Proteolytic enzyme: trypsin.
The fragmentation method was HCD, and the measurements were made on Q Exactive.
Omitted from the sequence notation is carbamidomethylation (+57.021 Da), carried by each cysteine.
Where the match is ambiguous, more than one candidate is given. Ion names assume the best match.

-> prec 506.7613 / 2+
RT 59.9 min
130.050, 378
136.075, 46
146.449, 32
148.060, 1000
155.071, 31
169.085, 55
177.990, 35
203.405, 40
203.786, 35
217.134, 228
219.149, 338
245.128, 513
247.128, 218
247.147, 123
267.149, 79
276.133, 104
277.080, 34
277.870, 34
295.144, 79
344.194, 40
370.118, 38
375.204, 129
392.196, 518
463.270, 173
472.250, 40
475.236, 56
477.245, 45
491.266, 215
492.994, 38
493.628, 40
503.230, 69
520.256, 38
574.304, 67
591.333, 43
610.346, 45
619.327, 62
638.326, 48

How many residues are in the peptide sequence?
Residue count: 8.

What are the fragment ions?
148.060 y_1; 392.196 int PFF; 245.128 int PF; 130.050 y_1-H2O; 219.149 a_2; 217.134 int PF-CO; 247.128 y_2; 491.266 int PFFV; 375.204 b_3; 247.147 b_2; 267.149 int FF-CO; 295.144 int FF; 619.327 b_5; 638.326 y_5; 591.333 a_5; 472.250 b_4; 520.256 int FQPF

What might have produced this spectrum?
1) VFQPFFVE: secure, 99%

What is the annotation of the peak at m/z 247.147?
mz=247.147; ion=b_2; description=the first 2 residues (VF), charge 1+